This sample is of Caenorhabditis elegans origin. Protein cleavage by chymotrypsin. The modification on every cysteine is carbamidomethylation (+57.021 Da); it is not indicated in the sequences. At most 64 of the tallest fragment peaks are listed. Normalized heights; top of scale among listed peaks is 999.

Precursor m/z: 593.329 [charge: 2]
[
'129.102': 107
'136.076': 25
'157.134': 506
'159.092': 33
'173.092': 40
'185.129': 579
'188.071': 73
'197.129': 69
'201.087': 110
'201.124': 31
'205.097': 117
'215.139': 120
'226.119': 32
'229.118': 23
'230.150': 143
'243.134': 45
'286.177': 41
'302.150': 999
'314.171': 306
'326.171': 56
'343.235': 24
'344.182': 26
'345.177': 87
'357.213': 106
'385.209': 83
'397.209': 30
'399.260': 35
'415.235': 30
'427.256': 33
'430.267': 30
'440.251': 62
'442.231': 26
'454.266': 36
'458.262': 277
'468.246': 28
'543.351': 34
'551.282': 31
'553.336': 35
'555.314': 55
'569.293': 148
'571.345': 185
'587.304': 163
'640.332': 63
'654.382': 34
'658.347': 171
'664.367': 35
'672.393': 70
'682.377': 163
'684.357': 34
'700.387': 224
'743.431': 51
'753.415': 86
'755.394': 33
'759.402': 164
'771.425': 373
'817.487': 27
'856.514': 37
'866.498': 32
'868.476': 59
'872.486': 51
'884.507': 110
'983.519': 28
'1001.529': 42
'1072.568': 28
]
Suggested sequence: LAEITKDLPW
Confidence: 0.99
Modifications: none
Formula: C56H88N12O16
Share of listed intensity explained: 70%
Bond coverage: 7 of 9
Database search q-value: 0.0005
Protein's organism: Caenorhabditis elegans
Observed mass: 1184.643 Da
Cleavage: one end was not made by the enzyme
Annotated peaks: y1 +W (205.097), y2 +P (302.150), y3 +L (415.235), y6 +TKD (759.402), y7 +I (872.486), y8 +E (1001.529), y9 +A (1072.568), b2 +LA (185.129), b3 +E (314.171), b4 +I (427.256), b7 +TKD (771.425), b8 +L (884.507), y8-18 (983.519), b7-18 (753.415), b8-18 (866.498), a2 (157.134), a3 (286.177), a4 (399.260), a7 (743.431), a8 (856.514), internal-AE-28 (173.092), internal-IT-18 (197.129), internal-AE (201.087), internal-DL-28 (201.124), internal-IT (215.139), internal-DL (229.118), internal-TK (230.150), internal-EI (243.134), internal-DLP (326.171), internal-ITK (343.235), internal-EIT (344.182), internal-TKD (345.177), internal-KDL (357.213), internal-KDLP (454.266), internal-ITKD (458.262), immonium W (159.092)